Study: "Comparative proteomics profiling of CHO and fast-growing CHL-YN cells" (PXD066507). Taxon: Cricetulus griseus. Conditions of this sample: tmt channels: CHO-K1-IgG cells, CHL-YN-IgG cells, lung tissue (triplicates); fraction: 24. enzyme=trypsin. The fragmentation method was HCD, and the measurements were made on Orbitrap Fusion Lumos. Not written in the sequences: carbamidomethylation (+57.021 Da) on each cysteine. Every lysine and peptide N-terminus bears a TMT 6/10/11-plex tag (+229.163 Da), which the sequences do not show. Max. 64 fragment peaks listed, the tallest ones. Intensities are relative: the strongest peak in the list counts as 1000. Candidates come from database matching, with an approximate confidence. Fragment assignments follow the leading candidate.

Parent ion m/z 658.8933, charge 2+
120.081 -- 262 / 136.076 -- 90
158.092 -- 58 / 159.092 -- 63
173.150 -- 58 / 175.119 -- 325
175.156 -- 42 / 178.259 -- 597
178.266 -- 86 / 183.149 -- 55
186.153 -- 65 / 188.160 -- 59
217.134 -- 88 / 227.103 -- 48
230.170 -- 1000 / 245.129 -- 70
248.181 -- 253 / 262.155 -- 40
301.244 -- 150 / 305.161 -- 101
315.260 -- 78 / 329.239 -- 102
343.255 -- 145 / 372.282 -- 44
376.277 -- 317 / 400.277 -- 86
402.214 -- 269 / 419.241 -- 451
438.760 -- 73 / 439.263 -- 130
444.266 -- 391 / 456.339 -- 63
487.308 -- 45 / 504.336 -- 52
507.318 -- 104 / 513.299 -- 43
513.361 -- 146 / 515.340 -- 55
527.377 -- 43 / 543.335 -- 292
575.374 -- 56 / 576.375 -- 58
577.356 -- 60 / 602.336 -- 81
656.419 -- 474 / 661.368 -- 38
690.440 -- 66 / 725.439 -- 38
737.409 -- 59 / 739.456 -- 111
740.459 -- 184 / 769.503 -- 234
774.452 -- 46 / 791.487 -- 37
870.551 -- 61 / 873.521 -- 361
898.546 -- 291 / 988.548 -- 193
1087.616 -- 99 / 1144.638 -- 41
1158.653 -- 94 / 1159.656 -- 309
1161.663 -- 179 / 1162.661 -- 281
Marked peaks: y1 +R at 175.119 | y3 +PF at 419.241 | y5 +LE at 661.368 | y6 +L at 774.452 | y7 +V at 873.521 | y8 +D at 988.548 | b1 +V at 329.239 | b2 +D at 444.266 | b3 +V at 543.335 | b4 +L at 656.419 | b5 +L at 769.503 | b6 +E at 898.546 | y1-NH3 at 158.092 | y2-NH3 at 305.161 | y3-NH3 at 402.214 | a1 at 301.244 | a3 at 515.340 | a6 at 870.551 | internal PF-CO at 217.134 | internal EP at 227.103 | internal PF at 245.129 | imm(F) at 120.081 | cleaved tag at 230.170
Candidates:
1. VDVLLEPFR - 0.99
Calculated mass: 1315.7703 Da; Precursor mass error: +1.3 ppm; Bonds covered: 7 of 8; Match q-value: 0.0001; Observed mass: 1315.772 Da; Residues the ladder does not order: P7-F8